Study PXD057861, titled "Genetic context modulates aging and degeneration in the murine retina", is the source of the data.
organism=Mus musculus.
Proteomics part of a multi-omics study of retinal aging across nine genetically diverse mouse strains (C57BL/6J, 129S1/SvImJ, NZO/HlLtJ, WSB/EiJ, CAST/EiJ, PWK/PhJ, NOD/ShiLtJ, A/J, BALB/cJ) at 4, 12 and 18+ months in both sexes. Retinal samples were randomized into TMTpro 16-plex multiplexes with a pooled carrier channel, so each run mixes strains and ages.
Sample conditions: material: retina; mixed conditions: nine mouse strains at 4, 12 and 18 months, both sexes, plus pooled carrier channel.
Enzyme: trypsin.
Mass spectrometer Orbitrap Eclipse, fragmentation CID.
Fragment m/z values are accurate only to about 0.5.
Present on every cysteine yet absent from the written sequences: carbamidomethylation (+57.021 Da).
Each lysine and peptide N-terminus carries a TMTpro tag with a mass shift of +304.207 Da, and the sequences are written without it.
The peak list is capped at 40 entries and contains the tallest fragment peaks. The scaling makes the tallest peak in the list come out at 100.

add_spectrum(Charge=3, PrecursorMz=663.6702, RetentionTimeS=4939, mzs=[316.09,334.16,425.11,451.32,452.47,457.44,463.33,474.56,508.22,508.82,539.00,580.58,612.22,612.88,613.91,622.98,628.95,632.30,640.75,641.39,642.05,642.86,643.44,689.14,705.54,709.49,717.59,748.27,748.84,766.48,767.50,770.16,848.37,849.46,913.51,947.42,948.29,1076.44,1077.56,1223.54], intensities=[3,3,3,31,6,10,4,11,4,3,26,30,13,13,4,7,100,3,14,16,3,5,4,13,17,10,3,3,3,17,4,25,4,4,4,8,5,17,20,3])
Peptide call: GYCYVEFGEEK
Confidence: 0.99
Precursor mass error: +2.1 ppm | Cleavages seen: 7 of 10 | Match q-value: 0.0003 | Source protein: Spliceosome associated factor 3, U4/U6 recycling protein (Sart3, Q9JLI8) | Residues: 747-757 | Species: Mus musculus | Order not shown by the fragments: G1-Y4
Peak labels:
a1 334.16
y1 451.32
y1 isotope 452.47
y5^2+ 457.44
b5^2+ 474.56
b6^2+ 539.00
y2 580.58
b7^2+ 612.22
b8^2+ 640.75
b9^2+ 705.54
y3 709.49
y4 766.48
y4 isotope 767.50
b10^2+ 770.16
b4 848.37
y5 913.51
b5 947.42
b5 isotope 948.29
b6 1076.44
b7 1223.54